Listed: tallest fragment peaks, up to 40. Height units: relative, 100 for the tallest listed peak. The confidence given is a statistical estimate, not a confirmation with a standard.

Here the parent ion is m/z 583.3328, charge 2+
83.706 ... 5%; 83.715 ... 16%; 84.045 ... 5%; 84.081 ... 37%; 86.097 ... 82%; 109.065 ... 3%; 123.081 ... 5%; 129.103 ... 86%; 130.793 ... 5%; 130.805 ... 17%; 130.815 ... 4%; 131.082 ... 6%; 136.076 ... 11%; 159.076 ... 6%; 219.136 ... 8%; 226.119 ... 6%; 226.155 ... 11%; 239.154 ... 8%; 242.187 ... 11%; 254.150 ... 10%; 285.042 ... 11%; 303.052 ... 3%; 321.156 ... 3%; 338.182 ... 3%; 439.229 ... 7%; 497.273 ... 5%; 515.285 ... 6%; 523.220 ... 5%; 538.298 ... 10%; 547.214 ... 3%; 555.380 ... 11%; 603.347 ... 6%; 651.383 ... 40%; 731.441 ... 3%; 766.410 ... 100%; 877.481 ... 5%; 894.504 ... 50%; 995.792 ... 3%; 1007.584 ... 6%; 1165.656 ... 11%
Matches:
- GTIKDIVTRY [high, 99%]
Calculated mass: 1164.6503 Da
Bond coverage: 7 of 9
Source protein: Isoleucine--tRNA ligase, cytoplasmic (IARS1, P41252)
Organism: Homo sapiens
Observed mass: 1164.651 Da
Residues the ladder does not order: G1-T2, R9-Y10
Annotation: 84.081 = immonium K-NH3 | 86.097 = immonium L/I | 131.082 = a2 | 136.076 = immonium Y | 159.076 = b2 | 242.187 = int. IK | 254.150 = b3-H2O | 321.156 = y2-NH3 | 338.182 = y2 | 439.229 = y3 | 497.273 = b5-H2O | 515.285 = b5 | 538.298 = y4 | 651.383 = y5 | 766.410 = y6 | 877.481 = y7-NH3 | 894.504 = y7 | 1007.584 = y8 | 1165.656 = parent

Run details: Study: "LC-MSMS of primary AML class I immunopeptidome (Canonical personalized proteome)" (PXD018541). Organism(s): Homo sapiens. The study sought tumor-specific antigens for an anti-leukemia vaccine by deep profiling of MHC class I-presented peptides from primary acute myeloid leukemia samples of 19 patients. Immunopeptidomes were searched against personalized canonical proteomes derived from each patient's RNA sequencing. One patient sample was expanded as a xenograft tumor in immunodeficient mice. The sample: material: leukemic blasts; clinical group: acute myeloid leukemia; extract: MHC class I peptides. Keep in mind that nobody digested this sample with a protease before measuring it. Instrument | Q Exactive HF.